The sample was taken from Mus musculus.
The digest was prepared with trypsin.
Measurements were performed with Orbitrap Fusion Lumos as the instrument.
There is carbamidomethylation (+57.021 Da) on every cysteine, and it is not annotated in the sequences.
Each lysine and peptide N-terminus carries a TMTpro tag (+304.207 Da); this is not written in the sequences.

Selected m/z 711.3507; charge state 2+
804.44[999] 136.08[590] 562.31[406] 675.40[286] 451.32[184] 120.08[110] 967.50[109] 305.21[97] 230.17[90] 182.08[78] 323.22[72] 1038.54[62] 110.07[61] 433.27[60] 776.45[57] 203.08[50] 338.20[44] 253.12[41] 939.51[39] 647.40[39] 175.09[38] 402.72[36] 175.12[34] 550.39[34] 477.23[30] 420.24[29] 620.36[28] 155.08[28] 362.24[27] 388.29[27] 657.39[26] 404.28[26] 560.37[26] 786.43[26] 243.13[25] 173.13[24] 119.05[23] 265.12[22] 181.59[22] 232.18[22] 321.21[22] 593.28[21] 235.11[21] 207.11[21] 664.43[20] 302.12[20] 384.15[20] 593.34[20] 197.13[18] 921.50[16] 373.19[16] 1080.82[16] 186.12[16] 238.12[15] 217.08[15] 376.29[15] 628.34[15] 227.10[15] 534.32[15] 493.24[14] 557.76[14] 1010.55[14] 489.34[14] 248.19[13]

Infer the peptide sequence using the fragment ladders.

The precursor is at m/z 711.3507, its charge is 2+, and its neutral mass is 1420.687 Da.

b series from the N-terminal end, starting value H+ (1.007):
b1 362.24: +361.23 = G with the terminal +304.21
b2 433.27: +71.03 = A
b3 562.31: +129.04 = E
b4 675.40: +113.09 = L/I
b5 804.44: +129.04 = E
b6 967.50: +163.06 = Y
b7 1038.54: +71.04 = A
From the last b ion to the whole peptide (MH+, less water): 365.14 = a gap, left open

These singly charged ions give only part of the sequence: GAELEYA[365.14 Da]. L is written for L/I.

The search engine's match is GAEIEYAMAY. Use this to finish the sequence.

MAY accounts for the 365.14 gap (calc. 365.141).
Whole peptide: calculated 1420.687 Da, measured 1420.687.

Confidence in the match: near certain
Interpreted peaks: b5 at 804.44; immonium Y at 136.08; b3 at 562.31; b4 at 675.40; b6 at 967.50; whole tag at 305.21; y1 at 182.08; b7 at 1038.54; b2 at 433.27; a5 at 776.45; internal-AM at 203.08; y2 at 253.12; a6 at 939.51; a4 at 647.40; internal-AM-CO at 175.09; b1 at 362.24; b4-H2O at 657.39; b5-H2O at 786.43; internal-EI at 243.13; y2-H2O at 235.11; a3 at 534.32; a7 at 1010.55